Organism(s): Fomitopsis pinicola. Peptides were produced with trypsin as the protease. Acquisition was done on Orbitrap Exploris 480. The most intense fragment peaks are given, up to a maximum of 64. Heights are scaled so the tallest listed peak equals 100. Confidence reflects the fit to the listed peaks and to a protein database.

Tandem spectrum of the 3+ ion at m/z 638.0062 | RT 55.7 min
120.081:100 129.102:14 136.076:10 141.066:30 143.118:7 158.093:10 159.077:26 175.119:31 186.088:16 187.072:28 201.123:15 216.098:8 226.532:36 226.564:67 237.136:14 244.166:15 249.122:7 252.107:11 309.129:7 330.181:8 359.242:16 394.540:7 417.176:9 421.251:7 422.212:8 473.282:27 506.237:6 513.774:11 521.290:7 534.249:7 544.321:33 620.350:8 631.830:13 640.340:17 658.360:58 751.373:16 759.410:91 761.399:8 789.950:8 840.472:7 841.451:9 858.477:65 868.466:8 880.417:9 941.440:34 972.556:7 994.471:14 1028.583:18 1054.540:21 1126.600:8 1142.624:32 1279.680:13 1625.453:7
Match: ADFTVVHNGIVTNANALR
Match probability: 99%
Precursor error: +0.3 ppm; Intensity explained: 71%; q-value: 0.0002; From protein: glutamine--fructose-6-phosphate transaminase (isomerizing) (FOMPIDRAFT_1025697, S8F1D6); Measured neutral mass: 1910.997 Da; Stretches of unproven order: A1-D2, T4-V5, A16-L17
Peak assignments:
120.081 100 immonium F
129.102 14 ?
136.076 10 ?
141.066 30 ?
143.118 7 ?
158.093 10 y1-17
159.077 26 a2
175.119 31 y1
186.088 16 NA internal
187.072 28 b2
201.123 15 TV internal
216.098 8 TN internal
226.532 36 ?
226.564 67 ?
237.136 14 VH internal
244.166 15 ?
249.122 7 FT internal
252.107 11 HN internal
309.129 7 HNG internal
330.181 8 ?
359.242 16 y3
394.540 7 ?
417.176 9 b4-18
421.251 7 ?
422.212 8 HNGI internal
473.282 27 y4
506.237 6 ?
513.774 11 ?
521.290 7 ?
534.249 7 b5
544.321 33 y5
620.350 8 ?
631.830 13 y12-17(2+)
640.340 17 y12(2+)
658.360 58 y6
751.373 16 ?
759.410 91 y7
761.399 8 ?
789.950 8 y15(2+)
840.472 7 y8-18
841.451 9 y8-17
858.477 65 y8
868.466 8 ?
880.417 9 ?
941.440 34 b9
972.556 7 ?
994.471 14 ?
1028.583 18 y10
1054.540 21 b10
1126.600 8 ?
1142.624 32 y11
1279.680 13 y12
1625.453 7 ?